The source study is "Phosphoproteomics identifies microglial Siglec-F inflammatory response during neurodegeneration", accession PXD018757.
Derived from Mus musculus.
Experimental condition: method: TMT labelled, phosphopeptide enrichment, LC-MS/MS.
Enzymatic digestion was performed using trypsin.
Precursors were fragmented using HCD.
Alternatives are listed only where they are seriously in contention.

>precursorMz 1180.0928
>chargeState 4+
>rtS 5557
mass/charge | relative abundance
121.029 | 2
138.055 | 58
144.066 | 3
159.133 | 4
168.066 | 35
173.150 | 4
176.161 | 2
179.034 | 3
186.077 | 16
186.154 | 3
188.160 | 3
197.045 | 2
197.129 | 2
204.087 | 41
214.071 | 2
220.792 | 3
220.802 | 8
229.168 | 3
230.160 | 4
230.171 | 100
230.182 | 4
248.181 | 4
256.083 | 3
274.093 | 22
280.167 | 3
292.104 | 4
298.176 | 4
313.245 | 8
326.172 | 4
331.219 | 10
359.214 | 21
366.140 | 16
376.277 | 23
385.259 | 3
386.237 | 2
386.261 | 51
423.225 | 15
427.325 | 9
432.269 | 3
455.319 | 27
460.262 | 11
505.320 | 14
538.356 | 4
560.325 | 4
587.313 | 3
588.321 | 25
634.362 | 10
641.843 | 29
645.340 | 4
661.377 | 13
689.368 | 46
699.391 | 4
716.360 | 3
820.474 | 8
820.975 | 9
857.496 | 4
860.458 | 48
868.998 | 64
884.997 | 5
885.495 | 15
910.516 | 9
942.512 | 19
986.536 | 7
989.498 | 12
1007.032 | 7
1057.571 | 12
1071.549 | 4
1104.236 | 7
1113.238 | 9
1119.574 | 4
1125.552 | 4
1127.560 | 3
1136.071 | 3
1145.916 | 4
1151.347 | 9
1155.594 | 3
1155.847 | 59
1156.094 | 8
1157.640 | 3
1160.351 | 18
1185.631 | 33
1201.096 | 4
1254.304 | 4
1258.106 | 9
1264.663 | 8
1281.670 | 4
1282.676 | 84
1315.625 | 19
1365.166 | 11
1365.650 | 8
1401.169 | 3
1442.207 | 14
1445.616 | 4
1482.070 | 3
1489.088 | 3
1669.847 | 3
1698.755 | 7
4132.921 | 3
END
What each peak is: 376.277: y1, 505.320: y2, 634.362: y3, 860.458: y5, 989.498: y6, 641.843: y9^2, 868.998: y11^2, 359.214: b1, 460.262: b2, 588.321: b3, 689.368: b4, 885.495: b6, 986.536: b7, 1057.571: b8, 1185.631: b9, 1282.676: b10, 820.474: b11^2, 884.997: b12^2, 942.512: b13^2, 1007.032: b14^2, 1071.549: b15^2, 1136.071: b16^2, 1258.106: b18^2, 1315.625: b19^2, 1365.166: b20^2, 910.516: y12-H3PO4^2, 1264.663: b10-H2O, 1127.560: b16-NH3^2, 1442.207: b22-H3PO4^2, 331.219: a1, 432.269: a2, 560.325: a3, 661.377: a4, 857.496: a6, 1157.640: a9, 1155.594: prec-H3PO4^4, 197.129: internal-PV, 280.167: internal-TPV-H2O, 298.176: internal-TPV, 326.172: internal-PVE, 423.225: internal-PPVE, 427.325: internal-PK[+229.1629]-CO, 455.319: internal-PK[+229.1629], 699.391: internal-PK[+229.1629]ED, 230.171: whole tag, 820.975: b11^2+i
Candidates, best first: {"[+229.1629]-ETQTPVTAQPK[+229.1629]EDEEEEDDVAT[+79.9663]PK[+229.1629]PPVEPEEEK[+229.1629]": 0.99}
Modified residues: a TMT 6/10/11-plex tag on the N-terminus, a TMT 6/10/11-plex tag on K11, phosphorylation on T22, a TMT 6/10/11-plex tag on K24 and a TMT 6/10/11-plex tag on K33
Backbone bonds with an ion: 25 of 32
Protein's organism: Mus musculus
Residues whose order the peaks leave open: P5-V6, E17-D18, A21-T22, P23-K24, P25-V27, P29-E30